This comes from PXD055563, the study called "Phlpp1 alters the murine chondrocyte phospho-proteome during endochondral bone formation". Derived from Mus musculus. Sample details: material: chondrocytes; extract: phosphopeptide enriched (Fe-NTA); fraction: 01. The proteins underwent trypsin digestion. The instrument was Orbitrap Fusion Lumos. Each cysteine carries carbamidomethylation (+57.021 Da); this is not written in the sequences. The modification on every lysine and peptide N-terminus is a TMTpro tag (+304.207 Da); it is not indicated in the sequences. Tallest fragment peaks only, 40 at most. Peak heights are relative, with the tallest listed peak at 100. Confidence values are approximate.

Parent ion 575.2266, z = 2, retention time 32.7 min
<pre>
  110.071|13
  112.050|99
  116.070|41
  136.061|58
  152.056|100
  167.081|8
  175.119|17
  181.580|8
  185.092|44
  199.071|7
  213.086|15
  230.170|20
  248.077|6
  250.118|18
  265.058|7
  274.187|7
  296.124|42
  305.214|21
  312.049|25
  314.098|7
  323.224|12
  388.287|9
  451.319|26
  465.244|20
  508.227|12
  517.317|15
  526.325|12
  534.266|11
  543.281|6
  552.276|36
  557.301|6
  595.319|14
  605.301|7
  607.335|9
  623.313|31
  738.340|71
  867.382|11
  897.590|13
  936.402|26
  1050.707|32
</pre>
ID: CSADES[+79.9663]P, 99%
Elemental formula: C36[13C]7H70N9[15N]2O21PS
Mass error: +0.4 ppm
Matched intensity: 36%
Bond coverage: 6 of 6
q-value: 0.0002
Protein's organism: Mus musculus
Observed mass: 1148.439 Da
Assignments:
| m/z | ion |
|---|---|
| 116.070 | y1 |
| 465.244 | b1 |
| 552.276 | b2 |
| 623.313 | b3 |
| 738.340 | b4 |
| 867.382 | b5 |
| 185.092 | y2-H3PO4 |
| 265.058 | y2-H2O |
| 534.266 | b2-H2O |
| 605.301 | b3-H2O |
| 936.402 | b6-H3PO4 |
| 595.319 | a3 |
| 305.214 | cleaved tag |